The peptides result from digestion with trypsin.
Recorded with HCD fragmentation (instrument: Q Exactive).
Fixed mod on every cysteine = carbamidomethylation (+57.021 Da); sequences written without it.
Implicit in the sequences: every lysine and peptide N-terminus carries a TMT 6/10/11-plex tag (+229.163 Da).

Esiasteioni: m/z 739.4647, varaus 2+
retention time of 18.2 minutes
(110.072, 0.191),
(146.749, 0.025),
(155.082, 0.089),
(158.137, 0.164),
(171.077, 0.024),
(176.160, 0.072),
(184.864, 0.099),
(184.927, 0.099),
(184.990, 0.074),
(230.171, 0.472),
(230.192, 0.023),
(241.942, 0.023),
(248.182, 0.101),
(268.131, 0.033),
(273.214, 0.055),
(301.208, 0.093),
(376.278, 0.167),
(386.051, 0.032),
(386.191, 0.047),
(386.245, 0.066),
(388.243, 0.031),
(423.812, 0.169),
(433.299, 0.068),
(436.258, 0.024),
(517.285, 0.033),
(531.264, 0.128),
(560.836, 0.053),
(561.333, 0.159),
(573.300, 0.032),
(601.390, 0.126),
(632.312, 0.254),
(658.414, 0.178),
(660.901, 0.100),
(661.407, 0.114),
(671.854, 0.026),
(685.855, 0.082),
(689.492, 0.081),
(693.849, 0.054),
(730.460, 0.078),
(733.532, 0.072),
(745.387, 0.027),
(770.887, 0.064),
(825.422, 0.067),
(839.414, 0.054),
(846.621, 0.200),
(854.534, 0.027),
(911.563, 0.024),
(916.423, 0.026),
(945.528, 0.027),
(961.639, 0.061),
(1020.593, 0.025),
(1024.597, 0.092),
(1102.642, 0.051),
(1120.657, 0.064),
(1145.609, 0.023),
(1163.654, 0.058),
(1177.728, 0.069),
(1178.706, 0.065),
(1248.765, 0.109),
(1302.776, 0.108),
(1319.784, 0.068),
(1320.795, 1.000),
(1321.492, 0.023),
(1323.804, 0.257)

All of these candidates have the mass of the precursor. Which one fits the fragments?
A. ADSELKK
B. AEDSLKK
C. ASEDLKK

Answer: C (ASEDLKK). Matched b and y ions: 8 for A, 8 for B and 11 for C.

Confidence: 0.99
Identified fragments: 230.17 [whole tag]; 632.31 [b4]; 846.62 [y3]; 376.28 [y1]; 301.21 [b1]; 730.46 [parent-18^2+]; 733.53 [y2]; 1177.73 [y6]; 961.64 [y4]; 273.21 [a1]; 1102.64 [b6]; 517.29 [b3]; 388.24 [b2]; 745.39 [b5]